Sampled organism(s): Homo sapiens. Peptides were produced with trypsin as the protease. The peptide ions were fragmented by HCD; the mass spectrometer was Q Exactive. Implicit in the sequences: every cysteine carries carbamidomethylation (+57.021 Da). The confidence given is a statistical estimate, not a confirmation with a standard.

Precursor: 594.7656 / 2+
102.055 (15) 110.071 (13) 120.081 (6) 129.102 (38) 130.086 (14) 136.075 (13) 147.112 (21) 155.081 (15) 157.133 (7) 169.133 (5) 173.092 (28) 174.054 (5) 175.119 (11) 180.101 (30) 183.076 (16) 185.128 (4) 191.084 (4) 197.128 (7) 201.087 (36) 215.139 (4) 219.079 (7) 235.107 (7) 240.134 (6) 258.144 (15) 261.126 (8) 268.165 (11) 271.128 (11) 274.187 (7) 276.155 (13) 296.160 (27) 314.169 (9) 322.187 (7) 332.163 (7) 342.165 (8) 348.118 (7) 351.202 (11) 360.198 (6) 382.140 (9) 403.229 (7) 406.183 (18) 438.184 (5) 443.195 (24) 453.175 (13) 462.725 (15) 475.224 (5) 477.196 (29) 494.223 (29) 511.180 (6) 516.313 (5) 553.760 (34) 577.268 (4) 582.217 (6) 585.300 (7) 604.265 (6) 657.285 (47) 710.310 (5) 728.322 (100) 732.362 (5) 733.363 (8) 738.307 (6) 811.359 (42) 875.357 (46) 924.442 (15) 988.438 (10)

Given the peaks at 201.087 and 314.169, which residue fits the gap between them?
The gap equals 113.082 and corresponds to leucine or isoleucine (L/I), which has a residue mass of 113.084.

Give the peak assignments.
147.112 y1+, 276.155 y2+, 494.223 y3+, 657.285 y4+, 728.322 y5+, 875.357 y6+, 438.184 y6++, 988.438 y7+, 201.087 b2+, 314.169 b3+, 129.102 y1-H2O+, 130.086 y1-NH3+, 258.144 y2-H2O+, 477.196 y3-NH3+, 710.310 y5-H2O+, 811.359 y6-CH4SO+, 406.183 y6-CH4SO++, 924.442 y7-CH4SO+, 183.076 b2-H2O+, 296.160 b3-H2O+, 443.195 b4-H2O+, 102.055 a1+, 173.092 a2+, 157.133 AL-CO internal, 185.128 AL internal, 191.084 M(ox)A-CO internal, 219.079 M(ox)A internal, 235.107 AY internal, 261.126 LM(ox) internal, 332.163 ALM(ox) internal, 348.118 W(diox)E internal, 382.140 YW(diox) internal, 453.175 AYW(diox) internal, 511.180 YW(diox)E internal, 582.217 AYW(diox)E internal, 136.075 immonium Y

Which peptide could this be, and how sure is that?
EALM(ox)AYW(diox)EK
Reliability: probable, 90%

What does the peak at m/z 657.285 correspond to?
The signal at m/z 657.285 is annotated y4+: the last 4 residues (YWEK), charge 1+.